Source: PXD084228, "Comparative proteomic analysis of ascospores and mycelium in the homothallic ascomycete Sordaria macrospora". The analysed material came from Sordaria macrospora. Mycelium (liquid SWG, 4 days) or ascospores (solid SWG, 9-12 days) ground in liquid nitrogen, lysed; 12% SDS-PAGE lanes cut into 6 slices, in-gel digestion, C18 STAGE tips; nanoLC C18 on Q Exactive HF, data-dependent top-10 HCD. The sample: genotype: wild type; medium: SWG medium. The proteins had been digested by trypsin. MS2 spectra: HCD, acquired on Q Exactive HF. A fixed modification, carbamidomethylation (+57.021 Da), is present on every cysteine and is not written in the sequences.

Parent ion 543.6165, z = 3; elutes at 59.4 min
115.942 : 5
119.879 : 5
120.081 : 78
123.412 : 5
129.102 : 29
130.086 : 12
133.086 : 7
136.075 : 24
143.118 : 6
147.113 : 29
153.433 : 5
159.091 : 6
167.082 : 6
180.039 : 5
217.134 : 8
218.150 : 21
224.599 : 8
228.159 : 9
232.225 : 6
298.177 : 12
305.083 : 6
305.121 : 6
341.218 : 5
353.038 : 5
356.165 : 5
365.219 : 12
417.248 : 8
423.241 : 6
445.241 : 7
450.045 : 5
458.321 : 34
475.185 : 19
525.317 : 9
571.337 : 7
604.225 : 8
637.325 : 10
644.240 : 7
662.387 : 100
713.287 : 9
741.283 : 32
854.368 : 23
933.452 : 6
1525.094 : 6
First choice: LPFDDEHIPSLFAK - 90%
Formula: C77H113N17O22
Calculated mass: 1627.8246 Da
Error: +1.9 ppm
Organism: Sordaria macrospora
Precursor neutral mass: 1627.828 Da
Stretches of unproven order: L1-H7, P9-L11
Fragment annotation:
120.081,immonium F
129.102,y1-H2O
130.086,y1-NH3
147.113,y1
218.150,y2
298.177,internal-IPS
365.219,y3
445.241,internal-PSLF
475.185,internal-PFDD
604.225,internal-PFDDE
662.387,y6
741.283,internal-PFDDEH
854.368,b7